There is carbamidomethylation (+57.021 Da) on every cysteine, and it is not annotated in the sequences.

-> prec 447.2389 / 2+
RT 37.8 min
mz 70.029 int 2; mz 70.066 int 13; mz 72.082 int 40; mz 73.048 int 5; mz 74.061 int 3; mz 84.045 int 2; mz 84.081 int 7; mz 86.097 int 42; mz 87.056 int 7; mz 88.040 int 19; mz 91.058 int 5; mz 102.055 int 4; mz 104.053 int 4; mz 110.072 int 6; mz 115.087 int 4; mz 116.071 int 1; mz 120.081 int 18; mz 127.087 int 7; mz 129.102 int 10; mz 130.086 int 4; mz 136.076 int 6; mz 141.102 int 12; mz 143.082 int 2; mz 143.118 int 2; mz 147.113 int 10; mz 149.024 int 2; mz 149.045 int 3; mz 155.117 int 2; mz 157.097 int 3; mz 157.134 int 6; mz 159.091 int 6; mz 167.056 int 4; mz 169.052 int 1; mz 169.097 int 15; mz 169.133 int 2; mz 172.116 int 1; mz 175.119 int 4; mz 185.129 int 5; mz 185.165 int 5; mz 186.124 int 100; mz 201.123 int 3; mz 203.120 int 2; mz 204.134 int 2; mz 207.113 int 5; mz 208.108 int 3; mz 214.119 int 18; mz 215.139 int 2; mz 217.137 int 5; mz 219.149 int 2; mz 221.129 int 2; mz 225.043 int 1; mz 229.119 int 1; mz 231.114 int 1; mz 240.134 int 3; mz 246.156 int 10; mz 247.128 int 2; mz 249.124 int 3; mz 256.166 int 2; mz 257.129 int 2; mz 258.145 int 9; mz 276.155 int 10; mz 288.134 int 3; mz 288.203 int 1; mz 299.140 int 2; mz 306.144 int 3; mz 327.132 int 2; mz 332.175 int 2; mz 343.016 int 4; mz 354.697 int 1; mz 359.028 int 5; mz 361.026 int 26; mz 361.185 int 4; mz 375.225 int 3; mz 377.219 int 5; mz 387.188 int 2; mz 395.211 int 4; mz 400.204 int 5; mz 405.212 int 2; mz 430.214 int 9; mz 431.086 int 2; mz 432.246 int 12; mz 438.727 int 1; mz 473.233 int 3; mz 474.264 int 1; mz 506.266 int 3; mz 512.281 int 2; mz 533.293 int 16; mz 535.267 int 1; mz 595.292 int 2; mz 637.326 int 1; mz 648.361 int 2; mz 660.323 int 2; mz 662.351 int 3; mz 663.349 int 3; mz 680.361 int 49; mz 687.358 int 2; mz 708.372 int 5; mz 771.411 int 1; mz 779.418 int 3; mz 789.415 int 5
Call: NVFTGVEK
Reliability: near certain, 99%
Calculated monoisotopic mass: 892.4654 Da | Precursor error: -2.4 ppm | Intensity explained: 51% | Cleavages seen: 6 of 7 | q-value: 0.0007 | Observed mass: 892.463 Da | Stretches of unproven order: N1-V2
Annotation: y1 (147.11); y2 (276.16); y3 (375.23); y4 (432.25); y5 (533.29); y6 (680.36); b2 (214.12); b3 (361.19); y1-H2O (129.10); y1-NH3 (130.09); y2-H2O (258.15); y6-H2O (662.35); a1 (87.06); a2 (186.12); prec-NH3++ (438.73); internal GV (157.10); internal VE-CO (201.12); internal FT-CO (221.13); internal VE (229.12); internal FT-H2O (231.11); internal FT (249.12); internal FTG-H2O (288.13); internal FTG (306.14); internal TGVE (387.19); internal VFTG (405.21); imm. V (72.08); imm. T (74.06); imm. E-H2O (84.05); imm. K-NH3 (84.08); imm. E (102.06); imm. F (120.08)

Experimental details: Sample organism: Methylocystis hydrogenophila. Recorded for this sample: strain: SC2; material: cells. Digestion enzyme: trypsin. The peptides were measured on Q Exactive.